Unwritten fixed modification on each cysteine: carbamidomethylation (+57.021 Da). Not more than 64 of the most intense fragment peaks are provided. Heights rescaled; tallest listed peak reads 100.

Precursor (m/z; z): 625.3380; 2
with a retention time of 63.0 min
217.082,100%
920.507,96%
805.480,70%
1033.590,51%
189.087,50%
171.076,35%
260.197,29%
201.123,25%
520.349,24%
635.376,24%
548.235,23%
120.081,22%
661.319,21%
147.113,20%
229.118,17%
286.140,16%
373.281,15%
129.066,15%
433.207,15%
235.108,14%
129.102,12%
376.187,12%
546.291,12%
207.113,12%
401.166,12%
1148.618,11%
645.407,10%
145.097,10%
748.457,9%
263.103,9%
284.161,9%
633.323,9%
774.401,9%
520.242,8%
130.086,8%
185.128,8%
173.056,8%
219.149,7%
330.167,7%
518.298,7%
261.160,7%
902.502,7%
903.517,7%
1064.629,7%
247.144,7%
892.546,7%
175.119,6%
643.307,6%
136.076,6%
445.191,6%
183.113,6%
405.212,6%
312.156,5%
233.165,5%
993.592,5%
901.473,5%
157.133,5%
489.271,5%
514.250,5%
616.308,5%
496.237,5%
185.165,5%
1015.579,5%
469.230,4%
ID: none found
Precursor neutral mass: 1248.661 Da

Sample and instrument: Proteins were subjected to digestion with trypsin. The instrument used was Orbitrap Fusion Lumos.